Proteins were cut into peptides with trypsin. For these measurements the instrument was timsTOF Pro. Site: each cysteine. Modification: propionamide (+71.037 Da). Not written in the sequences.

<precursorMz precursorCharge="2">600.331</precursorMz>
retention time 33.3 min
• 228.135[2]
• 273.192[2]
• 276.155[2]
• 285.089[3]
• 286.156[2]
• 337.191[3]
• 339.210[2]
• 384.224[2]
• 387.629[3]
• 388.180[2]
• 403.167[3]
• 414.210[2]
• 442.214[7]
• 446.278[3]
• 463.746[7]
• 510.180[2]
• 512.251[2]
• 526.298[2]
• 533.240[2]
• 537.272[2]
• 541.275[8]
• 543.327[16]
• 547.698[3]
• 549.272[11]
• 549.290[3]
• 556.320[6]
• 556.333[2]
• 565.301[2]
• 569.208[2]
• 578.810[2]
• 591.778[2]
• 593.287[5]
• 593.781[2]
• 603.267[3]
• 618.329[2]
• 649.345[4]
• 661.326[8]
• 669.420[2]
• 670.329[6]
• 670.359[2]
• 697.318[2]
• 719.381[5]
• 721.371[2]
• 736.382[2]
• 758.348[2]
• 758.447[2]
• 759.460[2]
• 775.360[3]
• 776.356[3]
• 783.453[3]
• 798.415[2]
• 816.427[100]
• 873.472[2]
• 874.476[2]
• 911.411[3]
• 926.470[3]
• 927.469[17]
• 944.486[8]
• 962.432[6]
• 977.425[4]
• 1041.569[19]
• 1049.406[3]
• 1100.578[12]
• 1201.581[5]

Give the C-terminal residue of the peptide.
K, that is, lysine.

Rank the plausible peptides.
* VGVQPAVCVEK - 99%

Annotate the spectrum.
{"int VQ": 228.135, "y2+": 276.155, "b4+": 384.224, "int CVE": 403.167, "int PAVC": 442.214, "y8-H2O++": 463.746, "y4+": 549.272, "y6+": 719.381, "y7-H2O+": 798.415, "y7+": 816.427, "y8-H2O+": 926.470, "y8-NH3+": 927.469, "y8+": 944.486, "y10+": 1100.578}

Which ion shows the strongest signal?
m/z 816.427 represents y7+, namely the last 7 residues (PAVCVEK), charge 1+.

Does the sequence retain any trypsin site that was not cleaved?
The peptide contains none.

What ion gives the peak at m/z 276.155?
The identity of the m/z 276.155 peak is y2+: the last 2 residues (EK), charge 1+.

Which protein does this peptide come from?
MAP7 domain-containing protein 2 (MAP7D2, Q96T17), residues 567 to 577.